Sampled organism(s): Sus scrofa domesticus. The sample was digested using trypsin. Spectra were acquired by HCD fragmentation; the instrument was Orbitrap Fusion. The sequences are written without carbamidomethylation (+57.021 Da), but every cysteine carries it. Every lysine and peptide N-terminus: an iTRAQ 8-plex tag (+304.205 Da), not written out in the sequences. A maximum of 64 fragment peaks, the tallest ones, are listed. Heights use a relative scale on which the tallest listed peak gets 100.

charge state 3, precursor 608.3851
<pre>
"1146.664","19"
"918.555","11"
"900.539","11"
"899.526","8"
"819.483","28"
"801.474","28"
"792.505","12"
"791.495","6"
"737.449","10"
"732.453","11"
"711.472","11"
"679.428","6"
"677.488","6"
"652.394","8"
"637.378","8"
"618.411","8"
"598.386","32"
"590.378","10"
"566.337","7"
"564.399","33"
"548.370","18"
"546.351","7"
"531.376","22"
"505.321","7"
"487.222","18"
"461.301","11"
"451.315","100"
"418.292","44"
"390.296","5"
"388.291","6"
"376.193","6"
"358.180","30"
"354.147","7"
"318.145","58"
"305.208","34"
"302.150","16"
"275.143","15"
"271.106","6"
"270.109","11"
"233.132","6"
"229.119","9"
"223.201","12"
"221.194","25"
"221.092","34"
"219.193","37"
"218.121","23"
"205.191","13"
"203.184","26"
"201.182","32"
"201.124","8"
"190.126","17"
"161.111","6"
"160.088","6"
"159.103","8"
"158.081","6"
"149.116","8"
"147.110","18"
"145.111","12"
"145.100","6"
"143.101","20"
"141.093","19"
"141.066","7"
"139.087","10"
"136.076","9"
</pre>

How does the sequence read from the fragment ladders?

The precursor appears at m/z 608.3851 with charge 3+; its neutral mass is 1822.133 Da.

The y series is read from the C-terminus and starts from water plus a proton (19.018):
y1 451.315: +432.297 = K(+304.21)
y2 564.399: +113.084 = L/I
y3 677.488: +113.089 = L/I
y4 792.505: +115.017 = D
Remaining mass between the last y ion and MH+: 1030.64 = a gap (residues unknown)

The b series goes from the N-terminus, and its starting value is a proton (1.007):
b1 418.292: +417.285 = L/I with the terminal +304.21
b2 531.376: +113.084 = L/I
b3 618.411: +87.035 = S
b? 732.453: +114.042 = perhaps N, or G + G
b? 819.483: +87.030 = S
b? 918.555: +99.072 = V
b? 1146.664: +228.109 = a mass that would fit D + L/I, or E + V, or M + P
From the final b ion to the full peptide (MH+, water subtracted): 658.47 = a gap (residues unknown)

Between the cleavages of b 918.555 and y 792.505, by the precursor mass: 113.09 = L/I

What the steps support is LLS{114.042}SVLDLLK; they leave the rest open. Mass does not tell L from I, so L stands for either.

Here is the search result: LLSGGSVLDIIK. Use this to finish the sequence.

- GG: calculated 114.043, observed 114.042
The whole peptide comes to 1822.139 Da, against 1822.133 measured.

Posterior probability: 0.99
Fragment ions: y(1) at 451.315, y(2) at 564.399, y(3) at 677.488, y(4) at 792.505, y(7)^2+ at 546.351, b(1) at 418.292, b(2) at 531.376, b(3) at 618.411, b(5) at 732.453, b(6) at 819.483, b(7) at 918.555, b(9) at 1146.664, b(6)-H2O at 801.474, b(7)-H2O at 900.539, a(1) at 390.296, a(6) at 791.495